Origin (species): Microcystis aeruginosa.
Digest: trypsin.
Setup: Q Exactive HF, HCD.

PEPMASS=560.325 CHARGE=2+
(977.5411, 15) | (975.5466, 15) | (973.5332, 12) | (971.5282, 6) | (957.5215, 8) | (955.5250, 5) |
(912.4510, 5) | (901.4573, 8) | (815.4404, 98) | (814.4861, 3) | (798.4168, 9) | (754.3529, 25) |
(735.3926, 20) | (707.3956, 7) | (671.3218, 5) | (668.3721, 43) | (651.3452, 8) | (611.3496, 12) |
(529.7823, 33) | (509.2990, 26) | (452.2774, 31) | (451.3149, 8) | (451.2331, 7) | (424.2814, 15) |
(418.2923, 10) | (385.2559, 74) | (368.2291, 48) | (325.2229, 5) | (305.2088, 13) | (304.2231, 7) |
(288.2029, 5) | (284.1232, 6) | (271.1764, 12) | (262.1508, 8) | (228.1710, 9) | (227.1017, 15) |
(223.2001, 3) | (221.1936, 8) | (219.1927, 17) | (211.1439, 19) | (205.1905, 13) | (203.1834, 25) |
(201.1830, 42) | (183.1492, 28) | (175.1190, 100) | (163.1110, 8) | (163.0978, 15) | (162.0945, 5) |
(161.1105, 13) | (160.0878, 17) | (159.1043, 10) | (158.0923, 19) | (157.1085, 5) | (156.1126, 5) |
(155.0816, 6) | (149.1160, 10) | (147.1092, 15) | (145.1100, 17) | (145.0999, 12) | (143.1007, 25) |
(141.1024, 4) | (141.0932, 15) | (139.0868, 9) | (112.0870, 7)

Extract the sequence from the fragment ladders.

Precursor m/z = 560.325, charge = 2+, neutral mass = 1118.635 Da.

The y series goes from the C-terminus, and its starting value is water plus a proton (19.018):
y1 175.1190: +156.1012 = R
y2 288.2029: +113.0839 = L/I
y3 385.2559: +97.0530 = P
y5 611.3496: +226.0937 = a gap (could be E + P, in either order)
y6 668.3721: +57.0225 = G
How far from the last y ion to MH+? 451.27 = F with the terminal +304.21

Reading the b ions from the N-terminus, with a proton (1.007) as the start:
b1 452.2774: +451.2701 = F with the terminal +304.21
b2 509.2990: +57.0216 = G
b4 735.3926: +226.0936 = a gap (could be E + P, in either order)
Gap between the last b ion and the whole peptide (MH+, less water): 366.24 = a gap, not read here

Sequence with mass gaps: [iTRAQ8plex]-FG<226.0936>PLR. Read L as L or I.

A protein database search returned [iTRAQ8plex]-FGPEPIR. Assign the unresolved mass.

226.0936 Da is PE, whose residues add up to 226.095.
Whole peptide: calculated 1118.639 Da, measured 1118.635.

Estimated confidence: fairly confident
Peak identities:
R-NH3 immonium	112.0870
y1-H2O	157.1085
y1-NH3	158.0923
y1	175.1190
y2-NH3	271.1764
int GPE	284.1232
y2	288.2029
y3-NH3	368.2291
y3	385.2559
a1	424.2814
b1	452.2774
b2	509.2990
y5	611.3496
y6-NH3	651.3452
y6	668.3721
b4	735.3926